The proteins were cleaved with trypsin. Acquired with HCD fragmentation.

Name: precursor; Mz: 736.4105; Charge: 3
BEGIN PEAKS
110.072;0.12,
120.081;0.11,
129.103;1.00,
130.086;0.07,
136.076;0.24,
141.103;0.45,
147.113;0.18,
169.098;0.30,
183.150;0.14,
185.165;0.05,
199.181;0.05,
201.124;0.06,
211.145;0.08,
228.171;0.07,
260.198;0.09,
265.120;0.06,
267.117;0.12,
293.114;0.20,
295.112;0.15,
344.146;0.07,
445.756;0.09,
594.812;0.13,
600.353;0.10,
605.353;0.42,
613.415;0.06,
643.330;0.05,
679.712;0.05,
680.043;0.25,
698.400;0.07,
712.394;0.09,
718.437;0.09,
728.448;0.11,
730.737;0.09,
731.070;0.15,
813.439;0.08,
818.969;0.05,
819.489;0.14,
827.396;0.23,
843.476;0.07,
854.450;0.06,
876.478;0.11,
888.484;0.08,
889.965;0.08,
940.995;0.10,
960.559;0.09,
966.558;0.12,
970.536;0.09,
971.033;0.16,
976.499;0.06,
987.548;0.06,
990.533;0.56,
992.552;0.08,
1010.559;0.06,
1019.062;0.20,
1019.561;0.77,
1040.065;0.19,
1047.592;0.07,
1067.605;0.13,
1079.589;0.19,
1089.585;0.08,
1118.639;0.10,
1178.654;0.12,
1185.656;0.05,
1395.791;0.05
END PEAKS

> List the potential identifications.
KVVEDIEYLKFDKGPWLK (99%)

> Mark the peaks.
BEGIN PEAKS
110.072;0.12 [?],
120.081;0.11 [Imm-F],
129.103;1.00 [y(1)-H2O],
130.086;0.07 [y(1)-NH3],
136.076;0.24 [Imm-Y],
141.103;0.45 [?],
147.113;0.18 [y(1)],
169.098;0.30 [?],
183.150;0.14 [?],
185.165;0.05 [?],
199.181;0.05 [?],
201.124;0.06 [?],
211.145;0.08 [b(2)-NH3],
228.171;0.07 [b(2)],
260.198;0.09 [y(2)],
265.120;0.06 [?],
267.117;0.12 [?],
293.114;0.20 [?],
295.112;0.15 [?],
344.146;0.07 [int VED],
445.756;0.09 [?],
594.812;0.13 [?],
600.353;0.10 [y(5)],
605.353;0.42 [?],
613.415;0.06 [?],
643.330;0.05 [?],
679.712;0.05 [?],
680.043;0.25 [?],
698.400;0.07 [?],
712.394;0.09 [?],
718.437;0.09 [?],
728.448;0.11 [y(6)],
730.737;0.09 [p-NH3³⁺],
731.070;0.15 [p-NH3³⁺+i],
813.439;0.08 [b(7)],
818.969;0.05 [y(13)²⁺],
819.489;0.14 [?],
827.396;0.23 [?],
843.476;0.07 [y(7)],
854.450;0.06 [?],
876.478;0.11 [y(14)²⁺],
888.484;0.08 [?],
889.965;0.08 [?],
940.995;0.10 [y(15)²⁺],
960.559;0.09 [?],
966.558;0.12 [?],
970.536;0.09 [?],
971.033;0.16 [?],
976.499;0.06 [b(8)],
987.548;0.06 [?],
990.533;0.56 [?],
992.552;0.08 [?],
1010.559;0.06 [?],
1019.062;0.20 [?],
1019.561;0.77 [?],
1040.065;0.19 [y(17)²⁺],
1047.592;0.07 [?],
1067.605;0.13 [?],
1079.589;0.19 [?],
1089.585;0.08 [b(9)],
1118.639;0.10 [y(9)],
1178.654;0.12 [?],
1185.656;0.05 [?],
1395.791;0.05 [?]
END PEAKS

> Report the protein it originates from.
NADH dehydrogenase [ubiquinone] 1 alpha subcomplex subunit 10, mitochondrial (NDUFA10, O95299), residues 268 to 285.

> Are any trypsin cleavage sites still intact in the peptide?
Missed cleavage count: 3; located after K1, K10 and K13.